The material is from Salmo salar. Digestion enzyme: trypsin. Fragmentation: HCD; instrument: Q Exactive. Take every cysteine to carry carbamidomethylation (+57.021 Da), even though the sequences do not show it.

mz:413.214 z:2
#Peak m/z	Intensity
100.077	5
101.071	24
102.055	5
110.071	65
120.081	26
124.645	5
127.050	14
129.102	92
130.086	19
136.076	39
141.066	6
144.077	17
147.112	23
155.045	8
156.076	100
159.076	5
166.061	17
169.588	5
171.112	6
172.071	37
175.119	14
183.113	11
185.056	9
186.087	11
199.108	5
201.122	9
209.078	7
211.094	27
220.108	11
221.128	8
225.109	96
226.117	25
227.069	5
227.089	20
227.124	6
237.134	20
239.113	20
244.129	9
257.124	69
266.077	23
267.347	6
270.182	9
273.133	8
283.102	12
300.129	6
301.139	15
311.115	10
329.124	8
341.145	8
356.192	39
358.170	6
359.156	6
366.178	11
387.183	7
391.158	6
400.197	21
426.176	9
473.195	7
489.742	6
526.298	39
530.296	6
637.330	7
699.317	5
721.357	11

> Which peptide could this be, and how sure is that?
NGQGLVTH [very strong]

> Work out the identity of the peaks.
101.07 (immonium Q), 110.07 (immonium H), 144.08 (a2+), 155.05 (b2-NH3+), 156.08 (y1+), 172.07 (b2+), 239.11 (y2-H2O+), 257.12 (y2+), 270.18 (internal-GLV), 283.10 (b3-NH3+), 300.13 (b3+), 356.19 (y3+), 526.30 (y5+), 637.33 (y6-NH3+)

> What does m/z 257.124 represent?
m/z 257.124 is due to y2+, that is, the last 2 residues (TH), charge 1+.

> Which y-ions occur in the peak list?
y1, y2, y3 and y5.

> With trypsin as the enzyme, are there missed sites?
It has none.

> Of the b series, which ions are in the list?
b2 and b3.